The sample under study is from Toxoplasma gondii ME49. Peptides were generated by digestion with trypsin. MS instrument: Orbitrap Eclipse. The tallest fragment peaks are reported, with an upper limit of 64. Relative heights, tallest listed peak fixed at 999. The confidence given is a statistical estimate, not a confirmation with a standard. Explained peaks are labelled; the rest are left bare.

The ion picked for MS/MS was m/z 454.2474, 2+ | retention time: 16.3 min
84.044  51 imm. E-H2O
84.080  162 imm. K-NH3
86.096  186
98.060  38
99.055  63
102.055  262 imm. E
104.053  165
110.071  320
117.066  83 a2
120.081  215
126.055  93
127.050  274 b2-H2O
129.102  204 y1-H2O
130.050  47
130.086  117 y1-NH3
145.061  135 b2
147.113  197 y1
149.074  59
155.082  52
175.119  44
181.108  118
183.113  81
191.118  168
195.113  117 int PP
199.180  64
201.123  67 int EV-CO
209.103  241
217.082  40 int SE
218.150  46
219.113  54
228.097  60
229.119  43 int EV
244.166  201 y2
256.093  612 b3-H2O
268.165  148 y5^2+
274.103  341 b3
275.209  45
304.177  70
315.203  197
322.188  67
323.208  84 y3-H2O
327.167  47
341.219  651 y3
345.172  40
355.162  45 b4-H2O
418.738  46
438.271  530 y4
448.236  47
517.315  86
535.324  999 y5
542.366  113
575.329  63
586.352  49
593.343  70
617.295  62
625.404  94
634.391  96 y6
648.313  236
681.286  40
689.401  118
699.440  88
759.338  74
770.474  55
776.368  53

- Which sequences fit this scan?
  - GSEVPPPPK, high

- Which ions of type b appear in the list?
  b2 and b3.

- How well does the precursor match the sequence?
  That is an error of -0.9 ppm, since the calculated m/z is 454.2478.

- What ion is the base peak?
  Ion y5 is the peak at m/z 535.324: the last 5 residues (PPPPK), charge 1+.